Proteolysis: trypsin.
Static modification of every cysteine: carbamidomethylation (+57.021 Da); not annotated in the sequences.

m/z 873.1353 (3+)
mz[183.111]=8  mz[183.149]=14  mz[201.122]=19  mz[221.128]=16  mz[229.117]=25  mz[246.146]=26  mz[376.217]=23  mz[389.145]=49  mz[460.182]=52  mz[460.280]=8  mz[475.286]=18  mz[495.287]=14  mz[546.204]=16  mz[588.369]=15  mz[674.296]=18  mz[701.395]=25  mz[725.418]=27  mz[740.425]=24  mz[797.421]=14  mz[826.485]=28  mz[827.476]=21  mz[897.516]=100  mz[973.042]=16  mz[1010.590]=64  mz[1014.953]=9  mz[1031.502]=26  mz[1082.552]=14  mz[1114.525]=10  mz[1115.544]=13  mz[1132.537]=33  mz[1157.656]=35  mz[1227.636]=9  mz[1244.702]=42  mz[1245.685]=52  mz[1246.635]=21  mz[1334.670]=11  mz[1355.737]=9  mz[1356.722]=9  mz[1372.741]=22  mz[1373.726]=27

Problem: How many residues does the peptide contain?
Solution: 24 residues long.

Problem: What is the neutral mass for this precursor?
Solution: 2616.384 Da, the result of (m/z minus 1.00728) times 3.

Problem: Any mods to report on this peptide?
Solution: No modifications to list.

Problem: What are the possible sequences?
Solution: LDSDDKPIFTLQSFIATHIVSAAK
Match probability: 99%

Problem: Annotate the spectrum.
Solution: 376.217 y4 | 475.286 y5 | 588.369 y6 | 725.418 y7 | 826.485 y8 | 897.516 y9 | 1010.590 y10 | 1157.656 y11 | 1244.702 y12 | 1372.741 y13 | 229.117 b2 | 546.204 b5 | 674.296 b6 | 1031.502 b9 | 1132.537 b10 | 1355.737 y13-NH3 | 1114.525 b10-H2O | 1115.544 b10-NH3 | 1227.636 b11-H2O | 201.122 a2

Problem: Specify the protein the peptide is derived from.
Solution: Protein phosphatase (SMACR_00235, A0A8S9A4R3), residues 382 to 405.